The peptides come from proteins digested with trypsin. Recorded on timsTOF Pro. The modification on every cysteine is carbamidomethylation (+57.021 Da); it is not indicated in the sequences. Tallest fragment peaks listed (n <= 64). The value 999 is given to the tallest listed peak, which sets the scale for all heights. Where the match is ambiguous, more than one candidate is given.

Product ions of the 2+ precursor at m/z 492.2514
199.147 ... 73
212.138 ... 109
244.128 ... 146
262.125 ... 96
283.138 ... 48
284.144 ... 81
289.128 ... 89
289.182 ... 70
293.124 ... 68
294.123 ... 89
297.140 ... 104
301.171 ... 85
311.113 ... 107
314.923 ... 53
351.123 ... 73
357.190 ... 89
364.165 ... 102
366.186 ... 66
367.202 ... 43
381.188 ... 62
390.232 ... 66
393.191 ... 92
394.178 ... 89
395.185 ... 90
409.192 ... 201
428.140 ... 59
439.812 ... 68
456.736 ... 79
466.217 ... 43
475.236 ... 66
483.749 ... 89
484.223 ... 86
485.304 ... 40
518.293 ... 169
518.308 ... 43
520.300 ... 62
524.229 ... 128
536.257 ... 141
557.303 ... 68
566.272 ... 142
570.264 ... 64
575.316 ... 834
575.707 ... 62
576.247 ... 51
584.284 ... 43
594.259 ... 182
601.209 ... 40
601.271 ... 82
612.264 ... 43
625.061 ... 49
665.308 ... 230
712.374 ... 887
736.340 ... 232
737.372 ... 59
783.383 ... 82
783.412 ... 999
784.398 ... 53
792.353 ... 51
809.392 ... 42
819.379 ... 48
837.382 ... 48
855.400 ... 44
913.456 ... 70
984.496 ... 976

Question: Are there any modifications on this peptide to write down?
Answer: None.

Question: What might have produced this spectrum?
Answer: AEAHGGAAATK
Certainty: 0.99

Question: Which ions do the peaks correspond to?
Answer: 783.412: y9 | 712.374: y8 | 575.316: y7 | 736.340: b9 | 665.308: b8 | 594.259: b7 | 518.293: y6 | 244.128: a3 | 566.272: a7 | 456.736: y10^2 | 557.303: y7-H2O | 390.232: y4 | 576.247: b7-H2O | 819.379: b10-H2O | 837.382: b10 | 809.392: a10

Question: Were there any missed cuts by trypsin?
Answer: There are none.

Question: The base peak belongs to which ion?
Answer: The ion y9 accounts for m/z 783.412: the last 9 residues (AHGGAAATK), charge 1+.

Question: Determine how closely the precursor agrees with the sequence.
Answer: Calc. m/z 492.2489, error +5.1 ppm.